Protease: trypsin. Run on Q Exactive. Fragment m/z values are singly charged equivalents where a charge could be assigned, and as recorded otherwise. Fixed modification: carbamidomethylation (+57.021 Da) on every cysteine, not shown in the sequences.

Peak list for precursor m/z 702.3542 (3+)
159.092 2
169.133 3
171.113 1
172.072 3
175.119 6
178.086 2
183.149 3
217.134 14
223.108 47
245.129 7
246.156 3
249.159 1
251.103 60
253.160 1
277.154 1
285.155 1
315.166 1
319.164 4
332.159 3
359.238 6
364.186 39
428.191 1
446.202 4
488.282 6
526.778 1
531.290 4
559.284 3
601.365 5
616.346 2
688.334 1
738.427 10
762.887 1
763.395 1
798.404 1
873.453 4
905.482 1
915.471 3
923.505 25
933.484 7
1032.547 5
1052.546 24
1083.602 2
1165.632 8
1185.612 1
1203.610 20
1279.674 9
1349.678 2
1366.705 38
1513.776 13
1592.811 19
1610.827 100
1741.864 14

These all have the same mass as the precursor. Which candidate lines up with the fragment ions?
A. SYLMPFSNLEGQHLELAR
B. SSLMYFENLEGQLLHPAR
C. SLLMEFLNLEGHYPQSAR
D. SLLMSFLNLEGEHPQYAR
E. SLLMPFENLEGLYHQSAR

Answer: A

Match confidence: firm
Peak assignments: 175.119 = y(1), 223.108 = a(2), 245.129 = int. LM, 246.156 = y(2), 249.159 = int. YL-CO, 251.103 = b(2), 277.154 = int. YL, 315.166 = int. SNL, 332.159 = int. PFS, 359.238 = y(3), 364.186 = b(3), 446.202 = int. PFSN, 488.282 = y(4), 526.778 = y(9)(2+), 559.284 = int. PFSNL, 601.365 = y(5), 688.334 = int. PFSNLE, 738.427 = y(6), 923.505 = y(8), 1052.546 = y(9), 1165.632 = y(10), 1279.674 = y(11), 1349.678 = y(12)-NH3, 1366.705 = y(12), 1513.776 = y(13), 1592.811 = y(14)-H2O, 1610.827 = y(14), 1741.864 = y(15)